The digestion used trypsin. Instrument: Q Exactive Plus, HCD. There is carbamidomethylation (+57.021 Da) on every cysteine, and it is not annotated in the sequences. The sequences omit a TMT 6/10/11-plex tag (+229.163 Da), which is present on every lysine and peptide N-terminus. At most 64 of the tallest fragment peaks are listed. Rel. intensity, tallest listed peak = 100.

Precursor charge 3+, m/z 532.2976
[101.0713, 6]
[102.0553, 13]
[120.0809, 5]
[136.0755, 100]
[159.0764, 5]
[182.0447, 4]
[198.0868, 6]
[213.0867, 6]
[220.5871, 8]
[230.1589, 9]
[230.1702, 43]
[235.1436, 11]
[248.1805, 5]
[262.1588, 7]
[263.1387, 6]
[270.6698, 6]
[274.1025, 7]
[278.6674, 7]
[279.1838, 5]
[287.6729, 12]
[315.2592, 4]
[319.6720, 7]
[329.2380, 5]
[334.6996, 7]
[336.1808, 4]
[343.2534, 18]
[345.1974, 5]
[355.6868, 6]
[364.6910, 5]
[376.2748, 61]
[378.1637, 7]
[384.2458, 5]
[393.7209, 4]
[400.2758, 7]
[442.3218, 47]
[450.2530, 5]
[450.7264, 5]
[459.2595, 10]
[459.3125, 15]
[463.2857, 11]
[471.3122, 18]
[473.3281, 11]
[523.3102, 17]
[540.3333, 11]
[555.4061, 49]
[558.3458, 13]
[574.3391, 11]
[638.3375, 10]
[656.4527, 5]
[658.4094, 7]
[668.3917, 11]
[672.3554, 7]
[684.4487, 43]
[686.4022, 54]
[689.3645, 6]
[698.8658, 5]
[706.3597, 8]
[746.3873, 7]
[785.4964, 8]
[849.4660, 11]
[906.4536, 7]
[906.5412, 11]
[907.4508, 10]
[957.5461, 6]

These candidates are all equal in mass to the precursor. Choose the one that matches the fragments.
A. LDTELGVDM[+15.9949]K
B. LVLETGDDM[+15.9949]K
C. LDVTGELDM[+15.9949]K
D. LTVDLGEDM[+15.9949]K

(B)
Matches (b and y ions) = 7 for A, 11 for B, 8 for C and 8 for D.

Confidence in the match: 0.99
Annotated peaks: 376.2748 is y1; 555.4061 is b3; 442.3218 is b2; 684.4487 is b4; 230.1702 is tag ion; 343.2534 is b1; 523.3102 is y2; 459.3125 is y2-CH4SO; 102.0553 is immonium E; 287.6729 is y3-CH4SO++; 574.3391 is y3-CH4SO; 638.3375 is y3; 230.1589 is y2-CH4SO++; 785.4964 is b5; 319.6720 is y3++; 274.1025 is internal-TGD; 746.3873 is y5-CH4SO; 262.1588 is y2++; 957.5461 is b7; 689.3645 is y4-CH4SO; 656.4527 is a4; 315.2592 is a1